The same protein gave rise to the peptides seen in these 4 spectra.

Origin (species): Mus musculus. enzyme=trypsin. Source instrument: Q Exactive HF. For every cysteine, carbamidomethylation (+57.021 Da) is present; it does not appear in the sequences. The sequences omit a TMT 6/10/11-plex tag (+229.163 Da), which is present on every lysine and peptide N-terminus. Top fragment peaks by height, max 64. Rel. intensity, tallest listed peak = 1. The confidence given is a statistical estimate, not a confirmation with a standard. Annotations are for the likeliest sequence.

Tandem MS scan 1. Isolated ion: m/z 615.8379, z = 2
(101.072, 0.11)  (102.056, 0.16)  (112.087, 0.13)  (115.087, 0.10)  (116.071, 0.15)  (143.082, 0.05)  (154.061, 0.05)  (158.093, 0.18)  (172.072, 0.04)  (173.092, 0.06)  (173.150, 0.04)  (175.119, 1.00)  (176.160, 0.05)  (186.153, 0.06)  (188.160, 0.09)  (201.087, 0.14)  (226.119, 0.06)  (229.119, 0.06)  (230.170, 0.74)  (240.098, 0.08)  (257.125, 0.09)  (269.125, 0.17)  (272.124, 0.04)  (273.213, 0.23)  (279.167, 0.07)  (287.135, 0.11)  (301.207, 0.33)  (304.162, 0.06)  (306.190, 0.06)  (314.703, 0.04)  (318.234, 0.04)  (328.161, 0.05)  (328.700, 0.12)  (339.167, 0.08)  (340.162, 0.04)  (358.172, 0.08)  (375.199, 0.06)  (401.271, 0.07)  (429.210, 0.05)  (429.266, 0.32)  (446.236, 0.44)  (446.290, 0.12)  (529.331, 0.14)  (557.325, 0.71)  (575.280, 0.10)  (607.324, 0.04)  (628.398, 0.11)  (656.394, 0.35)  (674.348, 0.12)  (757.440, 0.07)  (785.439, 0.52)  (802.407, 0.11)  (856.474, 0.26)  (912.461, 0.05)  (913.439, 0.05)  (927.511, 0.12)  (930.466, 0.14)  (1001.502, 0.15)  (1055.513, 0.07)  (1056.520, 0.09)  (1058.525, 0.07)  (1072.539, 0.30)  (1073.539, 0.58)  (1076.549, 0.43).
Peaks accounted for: 175.119: y1, 230.170: whole tag, 557.325: b3, 785.439: b5, 446.236: y4, 656.394: b4, 301.207: b1, 429.266: b2, 856.474: b6, 273.213: a1, 158.093: y1-NH3, 102.056: imm E, 529.331: a3, 201.087: internal EA, 930.466: y8, 112.087: imm R-NH3, 927.511: b7, 674.348: y6, 101.072: imm Q, 287.135: y2-NH3, 802.407: y7, 628.398: a4, 575.280: y5, 115.087: internal AA-CO, 257.125: internal QQ, 358.172: y3-NH3, 401.271: a2, 757.440: a5, 173.092: internal EA-CO, 229.119: internal VE, 375.199: y3, 304.162: y2, 913.439: y8-NH3, 912.461: y8-H2O, 429.210: y4-NH3, 143.082: internal AA, 607.324: p-NH3 2+, 272.124: internal EAA
Best hit: AQQVEAAER
Match probability: 0.99

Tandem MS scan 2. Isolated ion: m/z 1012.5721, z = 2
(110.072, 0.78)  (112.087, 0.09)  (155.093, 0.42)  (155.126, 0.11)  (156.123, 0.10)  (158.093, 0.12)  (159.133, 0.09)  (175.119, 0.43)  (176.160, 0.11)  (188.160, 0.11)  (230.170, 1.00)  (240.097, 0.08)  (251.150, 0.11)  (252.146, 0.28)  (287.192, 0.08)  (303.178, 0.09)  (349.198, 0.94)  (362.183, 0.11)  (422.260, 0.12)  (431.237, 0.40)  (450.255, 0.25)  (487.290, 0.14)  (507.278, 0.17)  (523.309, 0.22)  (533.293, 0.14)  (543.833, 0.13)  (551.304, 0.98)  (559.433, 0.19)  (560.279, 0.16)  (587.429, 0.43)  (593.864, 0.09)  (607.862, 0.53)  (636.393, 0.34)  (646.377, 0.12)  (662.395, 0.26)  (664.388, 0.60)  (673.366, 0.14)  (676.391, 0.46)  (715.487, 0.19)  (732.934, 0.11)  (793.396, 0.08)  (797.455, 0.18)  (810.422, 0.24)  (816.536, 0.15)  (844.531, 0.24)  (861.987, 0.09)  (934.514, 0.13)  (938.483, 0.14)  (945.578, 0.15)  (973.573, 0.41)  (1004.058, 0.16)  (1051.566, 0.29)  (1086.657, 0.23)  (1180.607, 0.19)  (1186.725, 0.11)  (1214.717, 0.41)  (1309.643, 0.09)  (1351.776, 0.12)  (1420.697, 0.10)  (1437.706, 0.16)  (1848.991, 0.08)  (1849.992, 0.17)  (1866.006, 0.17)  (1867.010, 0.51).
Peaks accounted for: 230.170: whole tag, 110.072: imm H, 607.862: b6 2+, 676.391: b7 2+, 587.429: b1, 175.119: y1, 1214.717: b6, 973.573: b4, 431.237: y3, 1051.566: y8, 810.422: y6, 844.531: b3, 1086.657: b5, 715.487: b2, 1180.607: y9, 559.433: a1, 797.455: b9 2+, 1004.058: p-NH3 2+, 1437.706: y11, 560.279: y4, 816.536: a3, 945.578: a4, 673.366: y5, 938.483: y7, 1351.776: b7, 158.093: y1-NH3, 1186.725: a6, 251.150: internal HL, 732.934: b8 2+, 303.178: y2, 112.087: imm R-NH3, 1309.643: y10, 793.396: y6-NH3
Best hit: KQEELQHLEQQR
Match probability: 0.99

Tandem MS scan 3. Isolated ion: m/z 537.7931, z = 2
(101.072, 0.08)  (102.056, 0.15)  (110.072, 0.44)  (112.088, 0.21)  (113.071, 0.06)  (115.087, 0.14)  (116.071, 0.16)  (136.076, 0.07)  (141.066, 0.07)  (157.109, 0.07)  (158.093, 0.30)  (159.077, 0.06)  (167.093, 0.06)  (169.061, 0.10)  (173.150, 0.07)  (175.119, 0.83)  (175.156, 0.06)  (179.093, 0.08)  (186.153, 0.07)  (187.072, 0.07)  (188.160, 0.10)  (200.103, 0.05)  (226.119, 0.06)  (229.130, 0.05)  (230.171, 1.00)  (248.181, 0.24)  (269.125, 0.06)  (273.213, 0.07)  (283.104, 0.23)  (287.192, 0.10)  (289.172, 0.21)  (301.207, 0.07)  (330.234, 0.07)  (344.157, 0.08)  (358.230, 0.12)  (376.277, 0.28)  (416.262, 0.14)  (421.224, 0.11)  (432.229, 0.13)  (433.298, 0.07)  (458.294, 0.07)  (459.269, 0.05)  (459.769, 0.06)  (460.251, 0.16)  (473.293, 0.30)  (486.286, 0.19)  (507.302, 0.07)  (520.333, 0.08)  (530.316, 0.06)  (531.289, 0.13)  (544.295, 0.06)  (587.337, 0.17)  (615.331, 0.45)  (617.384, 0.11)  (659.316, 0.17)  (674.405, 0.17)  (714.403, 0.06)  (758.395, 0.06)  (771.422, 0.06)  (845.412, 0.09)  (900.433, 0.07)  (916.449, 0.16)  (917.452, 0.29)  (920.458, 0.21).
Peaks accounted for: 230.171: whole tag, 175.119: y1, 615.331: b4, 158.093: y1-NH3, 112.088: imm R-NH3, 486.286: b3, 587.337: a4, 460.251: y4, 102.056: imm E, 358.230: b2, 287.192: b1, 344.157: y3-NH3, 101.072: imm Q, 330.234: a2, 458.294: a3, 157.109: y1-H2O, 714.403: b5, 771.422: b6
Best hit: GAQEVGER
Match probability: 0.99

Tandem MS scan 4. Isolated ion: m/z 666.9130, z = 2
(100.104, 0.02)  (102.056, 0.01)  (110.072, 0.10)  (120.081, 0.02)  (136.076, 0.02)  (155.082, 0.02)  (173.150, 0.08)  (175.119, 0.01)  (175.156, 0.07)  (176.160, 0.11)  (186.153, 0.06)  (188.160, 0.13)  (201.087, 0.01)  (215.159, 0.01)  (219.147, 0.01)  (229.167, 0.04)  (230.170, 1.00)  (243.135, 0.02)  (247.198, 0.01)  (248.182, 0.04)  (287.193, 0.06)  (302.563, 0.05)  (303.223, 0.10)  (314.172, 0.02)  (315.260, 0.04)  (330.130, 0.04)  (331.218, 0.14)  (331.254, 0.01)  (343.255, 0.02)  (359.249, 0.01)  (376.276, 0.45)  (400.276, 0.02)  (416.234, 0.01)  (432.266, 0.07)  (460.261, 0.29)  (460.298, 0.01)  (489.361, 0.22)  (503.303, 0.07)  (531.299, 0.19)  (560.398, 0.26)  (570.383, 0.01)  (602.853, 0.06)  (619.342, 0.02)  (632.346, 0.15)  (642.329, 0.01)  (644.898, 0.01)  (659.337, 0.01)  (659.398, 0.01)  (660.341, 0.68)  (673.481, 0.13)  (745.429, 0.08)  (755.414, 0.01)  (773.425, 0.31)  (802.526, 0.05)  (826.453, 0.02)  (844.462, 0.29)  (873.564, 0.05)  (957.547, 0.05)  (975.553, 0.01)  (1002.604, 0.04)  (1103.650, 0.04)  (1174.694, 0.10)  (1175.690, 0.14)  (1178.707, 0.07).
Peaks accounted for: 230.170: whole tag, 660.341: b4, 376.276: y1, 773.425: b5, 460.261: b2, 844.462: b6, 560.398: y3, 489.361: y2, 531.299: b3, 632.346: a4, 331.218: b1, 673.481: y4, 303.223: a1, 745.429: a5, 432.266: a2, 503.303: a3, 957.547: b7, 873.564: y6, 802.526: y5, 1002.604: y7, 330.130: internal EAE, 314.172: internal AEI, 243.135: internal EI, 826.453: b6-H2O, 642.329: b4-H2O, 201.087: internal EA, 102.056: imm E, 755.414: b5-H2O, 359.249: y1-NH3
Best hit: TEAEIALK
Match probability: 0.99

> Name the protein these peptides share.
Plectin (Plec, Q9QXS1).